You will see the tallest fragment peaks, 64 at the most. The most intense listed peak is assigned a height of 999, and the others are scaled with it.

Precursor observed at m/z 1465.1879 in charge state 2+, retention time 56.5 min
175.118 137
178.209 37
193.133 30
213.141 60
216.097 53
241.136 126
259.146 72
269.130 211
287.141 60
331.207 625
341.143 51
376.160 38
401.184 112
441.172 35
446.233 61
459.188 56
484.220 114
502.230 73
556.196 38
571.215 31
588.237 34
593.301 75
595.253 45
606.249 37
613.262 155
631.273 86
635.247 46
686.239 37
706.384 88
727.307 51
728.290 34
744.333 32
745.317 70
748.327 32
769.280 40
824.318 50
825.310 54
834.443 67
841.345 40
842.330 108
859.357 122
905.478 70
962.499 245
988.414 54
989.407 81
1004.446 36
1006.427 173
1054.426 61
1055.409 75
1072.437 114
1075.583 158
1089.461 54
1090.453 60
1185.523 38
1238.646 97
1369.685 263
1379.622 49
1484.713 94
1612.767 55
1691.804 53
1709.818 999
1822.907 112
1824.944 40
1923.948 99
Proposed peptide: (+26)-LM(ox)NTENNFTLPGADMYLGAQLFDGVR
Probability: 80%
Annotation:
y1 175.118
int. NT 216.097
a2 259.146
b2-H2O 269.130
b2 287.141
y3 331.207
int. PGAD 341.143
int. NNF 376.160
b3 401.184
y4 446.233
b4-H2O 484.220
b4 502.230
y5 593.301
b5-H2O 613.262
b5 631.273
int. PGADMY 635.247
y6 706.384
b6-H2O 727.307
b6-NH3 728.290
b6 745.317
y7 834.443
b7-H2O 841.345
b7-NH3 842.330
b7 859.357
y8 905.478
y9 962.499
b8-H2O 988.414
b8-NH3 989.407
b8 1006.427
y10 1075.583
b9-H2O 1089.461
b9-NH3 1090.453
y11 1238.646
y12 1369.685
y13 1484.713
y15 1612.767
y16-H2O 1691.804
y16 1709.818
y17 1822.907
y18 1923.948

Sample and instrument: Sample species: Flavobacterium johnsoniae UW101. Peptides were produced with trypsin as the protease. Spectra were acquired on Orbitrap Fusion Lumos.